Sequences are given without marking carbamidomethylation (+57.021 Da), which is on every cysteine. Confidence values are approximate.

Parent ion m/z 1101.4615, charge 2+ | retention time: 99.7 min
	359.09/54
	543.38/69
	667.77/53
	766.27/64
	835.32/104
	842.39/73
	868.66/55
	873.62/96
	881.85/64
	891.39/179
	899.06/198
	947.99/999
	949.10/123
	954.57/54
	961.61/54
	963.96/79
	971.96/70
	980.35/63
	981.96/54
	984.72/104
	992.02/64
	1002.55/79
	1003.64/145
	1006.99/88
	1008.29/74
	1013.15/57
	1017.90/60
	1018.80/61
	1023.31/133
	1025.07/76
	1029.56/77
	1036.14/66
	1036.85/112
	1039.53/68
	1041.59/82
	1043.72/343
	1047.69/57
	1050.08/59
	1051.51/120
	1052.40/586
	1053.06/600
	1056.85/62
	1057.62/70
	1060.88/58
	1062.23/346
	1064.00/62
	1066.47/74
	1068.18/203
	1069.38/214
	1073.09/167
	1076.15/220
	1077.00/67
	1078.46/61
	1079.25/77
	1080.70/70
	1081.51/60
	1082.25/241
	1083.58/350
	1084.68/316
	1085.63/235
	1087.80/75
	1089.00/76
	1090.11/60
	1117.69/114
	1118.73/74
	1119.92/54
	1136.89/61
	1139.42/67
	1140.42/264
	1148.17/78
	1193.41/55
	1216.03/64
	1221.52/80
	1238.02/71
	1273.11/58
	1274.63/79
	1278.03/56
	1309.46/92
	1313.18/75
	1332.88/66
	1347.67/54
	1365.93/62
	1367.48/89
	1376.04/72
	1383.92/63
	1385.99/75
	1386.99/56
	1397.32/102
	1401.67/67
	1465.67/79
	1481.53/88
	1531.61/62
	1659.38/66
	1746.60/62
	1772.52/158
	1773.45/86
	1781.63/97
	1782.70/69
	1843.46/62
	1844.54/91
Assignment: (-17.03)-QPVIGDQNS(+79.97)DS(+79.97)DEMLAVLK [confident, 99%]
Calculated mass: 2200.9000 Da | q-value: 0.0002 | Protein match: Transcriptional regulator ATRX (Atrx, Q61687) | Position in protein: 709-727 | Taxon: Mus musculus | Precursor neutral mass: 2200.908 Da | Order not shown by the fragments: Q1-V3, G5-Q7, S11-M14, A16-K19
Fragment matches: {"543.38": "y5", "1367.48": "y11", "1481.53": "y12", "1781.63": "y15", "891.39": "y15(2+)", "947.99": "y16(2+)", "835.32": "b8", "1002.55": "b9", "1117.69": "b10", "1659.38": "b14", "1772.52": "b15", "842.39": "y15-H3PO4(2+)", "899.06": "y16-H3PO4(2+)", "1052.40": "precursor-H3PO4(2+)", "1118.73": "b10 isotope", "1773.45": "b15 isotope", "1782.70": "y15 isotope"}

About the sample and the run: Sample source (organism): Mus musculus. Experimental condition: material: hippocampus; time: 9 months of age; extract: TiO2-enriched phosphopeptides. Digestion was done with trypsin. Mass spectrometer: LTQ Orbitrap Elite. Fragmentation method: CID. Low-resolution MS/MS; allow 0.5 m/z on fragment masses.